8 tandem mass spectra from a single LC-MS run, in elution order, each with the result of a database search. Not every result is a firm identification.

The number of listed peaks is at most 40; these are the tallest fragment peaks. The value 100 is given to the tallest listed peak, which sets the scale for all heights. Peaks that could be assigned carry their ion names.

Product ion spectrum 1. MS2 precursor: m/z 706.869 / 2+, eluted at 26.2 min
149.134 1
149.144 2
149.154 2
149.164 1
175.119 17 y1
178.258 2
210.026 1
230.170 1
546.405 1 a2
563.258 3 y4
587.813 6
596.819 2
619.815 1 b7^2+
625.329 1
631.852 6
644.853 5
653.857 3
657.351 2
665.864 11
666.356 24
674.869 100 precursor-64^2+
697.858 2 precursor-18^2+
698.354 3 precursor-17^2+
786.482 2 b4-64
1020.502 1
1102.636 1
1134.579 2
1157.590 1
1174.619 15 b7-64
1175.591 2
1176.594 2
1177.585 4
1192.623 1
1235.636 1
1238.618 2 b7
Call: [TMTpro]-LRM[Oxidation]ESWDR [fairly high, 90%]
PTMs: a TMTpro tag on the N-terminus and oxidation on M3 | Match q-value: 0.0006 | Neutral mass: 1411.723 Da

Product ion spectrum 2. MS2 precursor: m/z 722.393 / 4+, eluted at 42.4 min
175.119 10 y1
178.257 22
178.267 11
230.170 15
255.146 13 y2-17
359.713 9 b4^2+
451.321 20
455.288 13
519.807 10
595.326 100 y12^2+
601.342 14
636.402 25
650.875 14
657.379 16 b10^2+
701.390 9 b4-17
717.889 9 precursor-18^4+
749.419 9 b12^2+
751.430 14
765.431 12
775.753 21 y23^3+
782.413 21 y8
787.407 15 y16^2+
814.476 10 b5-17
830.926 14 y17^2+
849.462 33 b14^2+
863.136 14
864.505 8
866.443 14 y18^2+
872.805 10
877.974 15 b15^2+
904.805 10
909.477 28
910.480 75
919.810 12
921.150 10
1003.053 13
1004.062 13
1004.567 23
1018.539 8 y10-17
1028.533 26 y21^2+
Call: [TMTpro]-AADRLPNLASPSAEGPPRPSPGTAPR [fairly high, 90%]
PTMs: a TMTpro tag on the N-terminus | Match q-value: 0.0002 | Neutral mass: 2885.543 Da

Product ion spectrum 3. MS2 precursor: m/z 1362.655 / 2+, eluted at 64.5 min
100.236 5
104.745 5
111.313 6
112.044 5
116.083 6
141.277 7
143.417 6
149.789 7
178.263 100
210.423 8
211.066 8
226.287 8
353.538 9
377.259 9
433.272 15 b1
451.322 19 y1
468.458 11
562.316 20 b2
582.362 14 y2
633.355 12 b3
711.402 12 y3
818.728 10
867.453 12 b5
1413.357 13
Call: [TMTpro]-QEASFSSFSSSSASSMTEMK[TMTpro] [fairly high, 90%]
PTMs: a TMTpro tag on the N-terminus and a TMTpro tag on K20 | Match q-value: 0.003 | Neutral mass: 2723.295 Da

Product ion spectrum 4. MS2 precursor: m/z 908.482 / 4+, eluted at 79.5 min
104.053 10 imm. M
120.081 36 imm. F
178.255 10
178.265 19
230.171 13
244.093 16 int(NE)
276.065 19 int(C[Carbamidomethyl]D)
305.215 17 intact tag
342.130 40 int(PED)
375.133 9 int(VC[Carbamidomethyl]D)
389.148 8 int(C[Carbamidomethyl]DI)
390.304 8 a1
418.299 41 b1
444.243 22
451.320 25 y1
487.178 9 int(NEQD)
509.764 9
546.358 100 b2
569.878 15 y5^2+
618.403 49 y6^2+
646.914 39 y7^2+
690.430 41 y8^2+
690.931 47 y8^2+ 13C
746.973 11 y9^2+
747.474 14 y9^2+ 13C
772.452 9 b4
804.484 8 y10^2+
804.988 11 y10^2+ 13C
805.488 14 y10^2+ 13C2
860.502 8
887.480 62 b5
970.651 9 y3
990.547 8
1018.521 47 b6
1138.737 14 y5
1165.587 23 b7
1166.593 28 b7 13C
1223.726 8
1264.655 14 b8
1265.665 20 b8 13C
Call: [TMTpro]-IQPEDMFVC[Carbamidomethyl]DINEQDISGPPASK[TMTpro]K[TMTpro] [high, 99%]
PTMs: a TMTpro tag on the N-terminus, carbamidomethylation on C9, a TMTpro tag on K23 and a TMTpro tag on K24 | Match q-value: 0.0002 | Neutral mass: 3629.899 Da

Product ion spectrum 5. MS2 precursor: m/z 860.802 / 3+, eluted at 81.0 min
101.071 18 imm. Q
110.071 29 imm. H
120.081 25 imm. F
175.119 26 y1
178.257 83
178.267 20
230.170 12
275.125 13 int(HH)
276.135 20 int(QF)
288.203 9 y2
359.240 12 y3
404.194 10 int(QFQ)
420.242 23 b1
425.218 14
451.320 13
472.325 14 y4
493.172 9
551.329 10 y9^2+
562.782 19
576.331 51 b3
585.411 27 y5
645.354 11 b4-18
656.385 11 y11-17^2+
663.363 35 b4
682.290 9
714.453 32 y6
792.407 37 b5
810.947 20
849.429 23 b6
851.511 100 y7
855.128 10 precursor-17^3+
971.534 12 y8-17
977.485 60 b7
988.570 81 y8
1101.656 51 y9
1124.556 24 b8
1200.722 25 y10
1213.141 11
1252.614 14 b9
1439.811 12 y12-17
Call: [TMTpro]-DGVSEGQFQQVLHHELLAIR [high, 99%]
PTMs: a TMTpro tag on the N-terminus | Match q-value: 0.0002 | Neutral mass: 2579.384 Da

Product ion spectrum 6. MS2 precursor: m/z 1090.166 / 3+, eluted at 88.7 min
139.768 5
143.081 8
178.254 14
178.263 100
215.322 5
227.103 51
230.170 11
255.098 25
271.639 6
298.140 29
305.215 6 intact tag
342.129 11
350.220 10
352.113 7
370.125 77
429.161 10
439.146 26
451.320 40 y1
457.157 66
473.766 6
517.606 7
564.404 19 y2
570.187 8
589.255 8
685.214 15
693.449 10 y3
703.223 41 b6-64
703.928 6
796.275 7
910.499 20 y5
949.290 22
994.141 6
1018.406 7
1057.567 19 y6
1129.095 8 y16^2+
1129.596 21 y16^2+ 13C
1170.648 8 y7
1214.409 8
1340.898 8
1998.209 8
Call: [Acetyl]-MEDSM[Oxidation]DMNMSPLRPQNYLFGC[Carbamidomethyl]ELK[TMTpro] [very low, 35%] / [Acetyl]-MEDSMDM[Oxidation]NMSPLRPQNYLFGC[Carbamidomethyl]ELK[TMTpro] [very low, 25%] / [Acetyl]-M[Oxidation]EDSMDMNMSPLRPQNYLFGC[Carbamidomethyl]ELK[TMTpro] [very low, 20%]
Neutral mass: 3267.476 Da

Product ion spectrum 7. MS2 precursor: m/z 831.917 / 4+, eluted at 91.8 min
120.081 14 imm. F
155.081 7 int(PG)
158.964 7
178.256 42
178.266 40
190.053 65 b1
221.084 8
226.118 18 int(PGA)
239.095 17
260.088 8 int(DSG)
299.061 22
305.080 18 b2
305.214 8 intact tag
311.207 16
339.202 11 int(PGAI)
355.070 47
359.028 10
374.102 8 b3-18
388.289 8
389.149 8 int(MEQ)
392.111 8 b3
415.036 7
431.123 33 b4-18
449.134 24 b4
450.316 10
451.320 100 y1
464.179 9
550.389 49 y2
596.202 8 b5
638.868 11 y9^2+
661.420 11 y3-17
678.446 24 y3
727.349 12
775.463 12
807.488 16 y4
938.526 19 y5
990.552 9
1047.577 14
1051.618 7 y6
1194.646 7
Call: [Acetyl]-M[Oxidation]DSGFGSDFGGTGGGK[TMTpro]LDPGAIMEQVK[TMTpro] [fairly high, 90%]
PTMs: acetylation on the N-terminus, oxidation on M1, a TMTpro tag on K16 and a TMTpro tag on K27 | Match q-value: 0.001 | Neutral mass: 3323.639 Da

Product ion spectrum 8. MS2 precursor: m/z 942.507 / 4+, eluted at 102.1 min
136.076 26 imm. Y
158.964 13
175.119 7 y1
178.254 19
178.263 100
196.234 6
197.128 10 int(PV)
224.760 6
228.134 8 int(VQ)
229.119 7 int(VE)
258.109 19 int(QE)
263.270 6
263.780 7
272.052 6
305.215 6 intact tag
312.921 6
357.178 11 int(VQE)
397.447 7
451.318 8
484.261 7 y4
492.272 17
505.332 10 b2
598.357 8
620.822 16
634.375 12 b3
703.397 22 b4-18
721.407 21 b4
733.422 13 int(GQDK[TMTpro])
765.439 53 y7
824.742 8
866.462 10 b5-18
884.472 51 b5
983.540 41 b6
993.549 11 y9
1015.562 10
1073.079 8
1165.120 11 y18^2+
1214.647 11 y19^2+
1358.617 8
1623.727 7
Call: [TMTpro]-TVESYVQEVVGQDK[TMTpro]PVFMEEVPLAHTAR [fairly high, 90%]
PTMs: a TMTpro tag on the N-terminus and a TMTpro tag on K14 | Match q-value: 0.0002 | Neutral mass: 3765.999 Da

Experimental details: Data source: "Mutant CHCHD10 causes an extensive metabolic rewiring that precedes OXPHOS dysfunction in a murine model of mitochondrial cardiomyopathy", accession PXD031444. organism=Mus musculus. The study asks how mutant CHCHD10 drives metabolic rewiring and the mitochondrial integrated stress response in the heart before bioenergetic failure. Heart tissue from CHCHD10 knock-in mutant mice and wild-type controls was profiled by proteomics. Conditions of this sample: material: heart. The sample was digested using trypsin. The instrument was Orbitrap Fusion Lumos, and the fragmentation method was HCD.